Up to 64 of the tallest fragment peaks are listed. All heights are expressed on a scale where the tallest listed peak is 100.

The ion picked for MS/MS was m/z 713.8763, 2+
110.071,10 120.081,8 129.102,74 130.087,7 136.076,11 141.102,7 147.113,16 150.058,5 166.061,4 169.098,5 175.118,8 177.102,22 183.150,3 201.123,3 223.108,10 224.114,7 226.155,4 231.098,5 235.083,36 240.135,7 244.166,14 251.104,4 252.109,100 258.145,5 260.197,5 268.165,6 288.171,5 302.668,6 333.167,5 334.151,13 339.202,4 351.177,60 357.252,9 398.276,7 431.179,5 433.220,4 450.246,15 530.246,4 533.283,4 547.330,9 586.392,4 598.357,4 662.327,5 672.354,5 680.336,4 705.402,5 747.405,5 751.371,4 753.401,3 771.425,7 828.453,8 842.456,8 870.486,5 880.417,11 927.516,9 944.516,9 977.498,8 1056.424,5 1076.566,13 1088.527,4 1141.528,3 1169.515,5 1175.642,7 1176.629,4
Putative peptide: NHVVTEAEKLGVM 99%
Mods: none
Chemical formula: C61H103N17O20S
Calculated monoisotopic mass: 1425.7286 Da
Mass error: +6.6 ppm
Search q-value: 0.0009
Protein: (S)-2-hydroxy-acid oxidase (LOC100835569, A0A0Q3LDI0)
Position in protein: 387-399
Precursor neutral mass: 1425.738 Da
Specificity: one end was not made by the enzyme
Order not fixed by the main ion series: N1-H2, T5-E6, K9-V12
Assignments:
ion	m/z
y1	150.058
y5	547.330
y7	747.405
y9	977.498
y10	1076.566
y11	1175.642
b2	252.109
b3	351.177
b4	450.246
b6	680.336
b7	751.371
b8	880.417
b2-NH3	235.083
b3-H2O	333.167
b3-NH3	334.151
b4-NH3	433.220
b5-H2O	533.283
b6-H2O	662.327
a2	224.114
int. VT	201.123
int. TE	231.098
int. EK-H2O	240.135
int. EK	258.145
int. KLGV	398.276
int. TEAE	431.179
immonium H	110.071

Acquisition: Sample from Brachypodium distachyon. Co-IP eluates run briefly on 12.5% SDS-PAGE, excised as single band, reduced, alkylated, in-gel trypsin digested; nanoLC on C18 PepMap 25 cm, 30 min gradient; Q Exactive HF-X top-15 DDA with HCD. Sample conditions: material: leaf; health: healthy; extract: co-immunoprecipitation eluate, in-gel trypsin digest. The protease here was trypsin. Tandem mass spectra were obtained by HCD.